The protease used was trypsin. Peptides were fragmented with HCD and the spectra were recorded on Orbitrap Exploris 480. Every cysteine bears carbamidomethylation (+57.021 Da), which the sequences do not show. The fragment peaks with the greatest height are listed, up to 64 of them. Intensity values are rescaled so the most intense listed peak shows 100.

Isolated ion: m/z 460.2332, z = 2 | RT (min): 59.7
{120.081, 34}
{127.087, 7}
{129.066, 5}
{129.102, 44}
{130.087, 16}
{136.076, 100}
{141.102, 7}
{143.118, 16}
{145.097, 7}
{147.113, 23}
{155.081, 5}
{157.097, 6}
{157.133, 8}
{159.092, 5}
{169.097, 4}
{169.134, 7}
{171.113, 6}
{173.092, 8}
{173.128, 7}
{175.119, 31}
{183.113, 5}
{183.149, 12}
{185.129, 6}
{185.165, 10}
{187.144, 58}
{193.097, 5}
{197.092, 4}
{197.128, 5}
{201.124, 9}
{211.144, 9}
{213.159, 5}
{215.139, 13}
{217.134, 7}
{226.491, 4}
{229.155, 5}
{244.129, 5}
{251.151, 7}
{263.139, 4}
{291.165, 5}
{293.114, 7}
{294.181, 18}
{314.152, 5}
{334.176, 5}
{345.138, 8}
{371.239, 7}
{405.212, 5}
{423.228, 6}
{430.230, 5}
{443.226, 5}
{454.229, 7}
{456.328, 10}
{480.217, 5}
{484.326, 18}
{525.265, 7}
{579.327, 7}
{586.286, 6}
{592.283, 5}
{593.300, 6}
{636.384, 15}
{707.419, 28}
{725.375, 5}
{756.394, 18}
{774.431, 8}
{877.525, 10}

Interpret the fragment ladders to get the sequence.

Precursor neutral mass is 918.452 Da (m/z 460.2332, charge state 2+).

y ladder as read from the C-terminus, with water plus a proton (19.018) as the base:
y1 147.113: +128.095 = K
y2 294.181: +147.068 = F
y3 423.228: +129.047 = E
y4 586.286: +163.058 = Y
y6 756.394: +170.108 = perhaps A + V, or G + L/I (order unknown)
Remaining mass between the last y ion and MH+: 163.07 = Y

Together the steps give Y(170.108 Da)YEFK, with each open stretch written as its mass.

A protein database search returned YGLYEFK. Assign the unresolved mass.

170.108 = GL (calculated 170.106)
Calculated mass 918.449 Da; observed 918.452 Da.

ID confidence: near certain, 99%
Explained peaks: 147.113 y1, 294.181 y2, 423.228 y3, 586.286 y4, 756.394 y6, 334.176 b3, 129.102 y1-H2O, 130.087 y1-NH3, 405.212 y3-H2O, 193.097 a2, 120.081 F immonium, 136.076 Y immonium
Probable second peptide in the scan: RLTIPASLAYGSK, charge 3, m/z 459.60; its peaks: 291.165 y3, 371.239 b3, 454.229 y4, 484.326 b4, 525.265 y5